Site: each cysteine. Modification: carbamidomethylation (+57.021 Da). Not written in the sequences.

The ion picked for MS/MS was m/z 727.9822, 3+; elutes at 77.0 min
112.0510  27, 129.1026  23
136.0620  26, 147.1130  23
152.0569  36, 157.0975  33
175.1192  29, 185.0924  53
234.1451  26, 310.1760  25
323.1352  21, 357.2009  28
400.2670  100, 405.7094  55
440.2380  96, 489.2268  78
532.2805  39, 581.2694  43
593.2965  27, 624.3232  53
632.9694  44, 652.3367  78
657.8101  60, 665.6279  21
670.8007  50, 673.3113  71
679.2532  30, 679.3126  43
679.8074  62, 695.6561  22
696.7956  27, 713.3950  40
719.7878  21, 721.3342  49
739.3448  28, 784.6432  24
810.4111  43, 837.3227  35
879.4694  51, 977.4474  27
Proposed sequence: MGPSSS(+79.97)PIPSPSPS(+79.97)PTDPKR
Confidence: about even, 45%
Lower-ranked matches: MGPS(+79.97)SSPIPSPSPS(+79.97)PTDPKR - less likely, 20%; MGPSS(+79.97)SPIPSPSPS(+79.97)PTDPKR - less likely, 20%
The fragments leave the site open.
Protein match: Protein kinase C gamma type (PRKCG, P05129)
Taxon: Homo sapiens
Precursor neutral mass: 2180.925 Da
Assignments, taking the likeliest candidate: 157.0975 [internal PS-CO], 175.1192 [y1], 185.0924 [internal PS], 357.2009 [y6++], 400.2670 [y3], 440.2380 [y8-H3PO4++], 489.2268 [y8++], 532.2805 [y10-H3PO4++], 581.2694 [y10++], 624.3232 [y12-H3PO4++], 673.3113 [y12++], 713.3950 [y6], 721.3342 [y13-NH3++], 739.3448 [b8-H3PO4], 837.3227 [b8], 879.4694 [y8-H3PO4], 977.4474 [y8]

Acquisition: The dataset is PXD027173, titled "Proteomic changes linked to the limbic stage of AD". The sample was prepared from Homo sapiens. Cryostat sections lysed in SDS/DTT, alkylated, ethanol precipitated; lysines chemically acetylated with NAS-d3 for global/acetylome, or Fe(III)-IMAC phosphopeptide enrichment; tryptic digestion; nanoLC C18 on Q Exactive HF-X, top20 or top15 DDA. Recorded for this sample: material: brain tissue, entorhinal cortex; clinical group: Alzheimer's disease (Braak stage III-IV); extract: Fe(III)-IMAC phosphopeptide enrichment. Enzymatic digestion was performed using trypsin. Acquired with HCD fragmentation.